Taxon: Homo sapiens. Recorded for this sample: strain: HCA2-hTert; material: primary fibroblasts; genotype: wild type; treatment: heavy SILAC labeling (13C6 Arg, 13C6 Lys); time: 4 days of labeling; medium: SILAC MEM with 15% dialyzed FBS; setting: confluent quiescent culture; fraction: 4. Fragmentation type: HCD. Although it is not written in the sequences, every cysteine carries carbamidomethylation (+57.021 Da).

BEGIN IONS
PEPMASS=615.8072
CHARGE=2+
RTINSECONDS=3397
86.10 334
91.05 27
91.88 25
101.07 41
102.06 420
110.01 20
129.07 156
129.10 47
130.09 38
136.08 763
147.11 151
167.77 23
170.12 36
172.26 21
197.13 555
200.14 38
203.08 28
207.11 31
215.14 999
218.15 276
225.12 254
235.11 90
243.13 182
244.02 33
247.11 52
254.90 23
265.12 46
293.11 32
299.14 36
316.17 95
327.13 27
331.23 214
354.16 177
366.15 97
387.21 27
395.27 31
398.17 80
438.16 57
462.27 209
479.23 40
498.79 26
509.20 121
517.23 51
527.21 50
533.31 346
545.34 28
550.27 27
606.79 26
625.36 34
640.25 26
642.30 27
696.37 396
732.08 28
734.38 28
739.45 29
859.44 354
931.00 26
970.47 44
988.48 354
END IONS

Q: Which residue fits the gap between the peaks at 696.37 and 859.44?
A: Gap: 163.07 | Match: tyrosine (Y) | Residue mass: 163.06

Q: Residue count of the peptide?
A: 10 residues.

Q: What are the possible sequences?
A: EIEYYAMLAK
Confidence in the match: firm

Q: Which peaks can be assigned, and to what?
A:
m/z 86.10: imm L/I
m/z 102.06: a(1)
m/z 129.10: y(1)-H2O
m/z 130.09: y(1)-NH3
m/z 136.08: imm Y
m/z 147.11: y(1)
m/z 200.14: y(2)-H2O
m/z 203.08: internal AM
m/z 207.11: internal YA-CO
m/z 215.14: a(2)
m/z 218.15: y(2)
m/z 225.12: b(2)-H2O
m/z 235.11: internal YA
m/z 243.13: b(2)
m/z 265.12: internal EY-CO
m/z 293.11: internal EY
m/z 299.14: internal YY-CO
m/z 316.17: internal AML
m/z 327.13: internal YY
m/z 331.23: y(3)
m/z 354.16: b(3)-H2O
m/z 366.15: internal YAM
m/z 387.21: internal AMLA
m/z 398.17: internal YYA
m/z 462.27: y(4)
m/z 479.23: internal YAML
m/z 517.23: b(4)-H2O
m/z 527.21: internal EYYA
m/z 533.31: y(5)
m/z 696.37: y(6)
m/z 859.44: y(7)
m/z 970.47: y(8)-H2O
m/z 988.48: y(8)

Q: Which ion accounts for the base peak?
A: m/z 215.14 is due to a(2), that is, the first 2 residues (EI), charge 1+, minus CO.

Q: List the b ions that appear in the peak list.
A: b2.